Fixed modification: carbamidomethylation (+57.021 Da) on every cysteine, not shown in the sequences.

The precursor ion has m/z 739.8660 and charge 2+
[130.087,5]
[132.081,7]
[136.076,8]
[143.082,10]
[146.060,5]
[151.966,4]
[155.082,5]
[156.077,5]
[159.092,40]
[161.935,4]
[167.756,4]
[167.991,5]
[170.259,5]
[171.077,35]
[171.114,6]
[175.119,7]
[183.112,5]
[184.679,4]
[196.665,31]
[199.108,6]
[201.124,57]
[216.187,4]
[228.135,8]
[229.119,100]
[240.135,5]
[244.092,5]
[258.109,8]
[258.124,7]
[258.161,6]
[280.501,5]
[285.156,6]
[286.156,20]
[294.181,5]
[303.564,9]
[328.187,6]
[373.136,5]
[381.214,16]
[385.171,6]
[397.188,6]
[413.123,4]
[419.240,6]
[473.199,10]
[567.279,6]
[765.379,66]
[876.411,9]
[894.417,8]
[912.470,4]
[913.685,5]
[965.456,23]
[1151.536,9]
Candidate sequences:
1. VQ[+0.9840]VWAQ[+0.9840]PTGESFK, 99%
Modified residues: deamidation on Q2 and deamidation on Q6
Elemental formula: C68H99N15O22
Explained intensity: 63%
Backbone bonds with an ion: 8 of 12
Protein: Alpha-2-HS-glycoprotein (AHSG, A0A5F5Q0V8)
Location: 66-78
Organism: Equus caballus
Stretches of unproven order: V1-Q2, P7-T8, G9-E10, F12-K13
Ion assignments: 130.09: y1-NH3 | 159.09: imm(W) | 171.11: internal PT-CO | 199.11: internal PT | 201.12: a2 | 229.12: b2 | 258.12: internal WA | 258.16: internal VW-CO | 286.16: internal VW | 294.18: y2 | 328.19: b3 | 381.21: y3 | 385.17: internal Q[+0.9840]PTG | 567.28: y5 | 765.38: y7 | 876.41: y8-H2O | 894.42: y8 | 965.46: y9 | 1151.54: y10

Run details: Species of origin: Equus caballus. Sample details: material: dentin. Proteolysis: trypsin. Instrument | Q Exactive HF.